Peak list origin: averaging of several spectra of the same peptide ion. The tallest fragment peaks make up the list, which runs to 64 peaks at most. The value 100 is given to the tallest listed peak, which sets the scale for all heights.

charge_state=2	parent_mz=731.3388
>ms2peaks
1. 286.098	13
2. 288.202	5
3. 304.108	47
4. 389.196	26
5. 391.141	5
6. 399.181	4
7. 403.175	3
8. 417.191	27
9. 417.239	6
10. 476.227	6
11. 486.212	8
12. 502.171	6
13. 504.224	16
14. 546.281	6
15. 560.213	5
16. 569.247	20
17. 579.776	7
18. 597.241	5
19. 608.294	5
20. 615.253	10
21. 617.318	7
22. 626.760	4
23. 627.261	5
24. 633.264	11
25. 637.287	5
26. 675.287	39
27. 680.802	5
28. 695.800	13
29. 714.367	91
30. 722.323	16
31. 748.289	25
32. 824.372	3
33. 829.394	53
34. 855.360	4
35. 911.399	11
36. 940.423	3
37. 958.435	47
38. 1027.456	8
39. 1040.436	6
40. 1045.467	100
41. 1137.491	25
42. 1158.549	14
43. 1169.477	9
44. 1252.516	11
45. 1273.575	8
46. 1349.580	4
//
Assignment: TSDISEDPAEEIR (very high, 99%)
Theoretical neutral mass: 1460.6631 Da
Residues the ladder does not order: I12-R13
Assignments:
  288.202 y2
  417.239 y3
  546.281 y4
  617.318 y5
  714.367 y6
  829.394 y7
  958.435 y8
  1045.467 y9
  1158.549 y10
  579.776 y10++
  1273.575 y11
  637.287 y11++
  680.802 y12++
  304.108 b3
  417.191 b4
  504.224 b5
  633.264 b6
  748.289 b7
  940.423 y8-H2O
  1027.456 y9-H2O
  286.098 b3-H2O
  399.181 b4-H2O
  486.212 b5-H2O
  615.253 b6-H2O
  389.196 a4
  476.227 a5
  722.323 precursor-H2O++
  403.175 int. SDIS

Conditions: In terms of species, the sample is from Zea mays. The experiment used CID for fragmentation.